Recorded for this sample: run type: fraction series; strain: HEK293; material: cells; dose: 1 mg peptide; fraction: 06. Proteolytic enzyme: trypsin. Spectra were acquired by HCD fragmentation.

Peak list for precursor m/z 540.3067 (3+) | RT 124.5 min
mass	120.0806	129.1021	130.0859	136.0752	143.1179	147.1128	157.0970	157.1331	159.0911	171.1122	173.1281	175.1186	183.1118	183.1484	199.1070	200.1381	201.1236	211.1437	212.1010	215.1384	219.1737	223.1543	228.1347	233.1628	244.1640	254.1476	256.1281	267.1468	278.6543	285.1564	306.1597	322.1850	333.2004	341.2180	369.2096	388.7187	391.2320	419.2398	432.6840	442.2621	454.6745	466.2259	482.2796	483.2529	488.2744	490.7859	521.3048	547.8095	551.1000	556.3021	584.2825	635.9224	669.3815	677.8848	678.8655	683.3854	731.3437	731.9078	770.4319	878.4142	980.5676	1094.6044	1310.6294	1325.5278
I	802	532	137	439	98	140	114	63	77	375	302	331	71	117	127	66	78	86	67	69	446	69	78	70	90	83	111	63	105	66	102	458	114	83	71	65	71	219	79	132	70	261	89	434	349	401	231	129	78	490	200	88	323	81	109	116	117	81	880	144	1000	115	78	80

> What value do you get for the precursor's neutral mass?
Taking the proton mass 1.00728 off the m/z and then multiplying by 3 gives 1617.898 Da.

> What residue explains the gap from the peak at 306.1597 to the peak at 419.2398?
Spacing 113.0801 -> leucine or isoleucine (L/I), residue mass 113.0841.

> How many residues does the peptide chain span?
Residue count: 14.

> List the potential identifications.
(carb)-LPTGINPLTLHIMR
Confidence in the match: confident
Alternatives: none

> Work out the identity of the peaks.
129.1021,a1
143.1179,int. GI-CO
157.0970,b1
171.1122,int. GI
175.1186,y1
183.1484,int. PL-CO
199.1070,int. PT
200.1381,int. IN-CO
211.1437,int. PL
212.1010,int. NP
215.1384,int. LT
228.1347,int. IN
254.1476,b2
256.1281,int. PTG
278.6543,y4 2+
285.1564,int. GIN
306.1597,y2
369.2096,int. PTGI
419.2398,y3
442.2621,y7 2+
482.2796,y8-NH3 2+
483.2529,int. PTGIN
488.2744,y13 3+
490.7859,y8 2+
547.8095,y9 2+
556.3021,y4
669.3815,y5
683.3854,y12 2+
731.9078,y13 2+
770.4319,y6
980.5676,y8
1094.6044,y9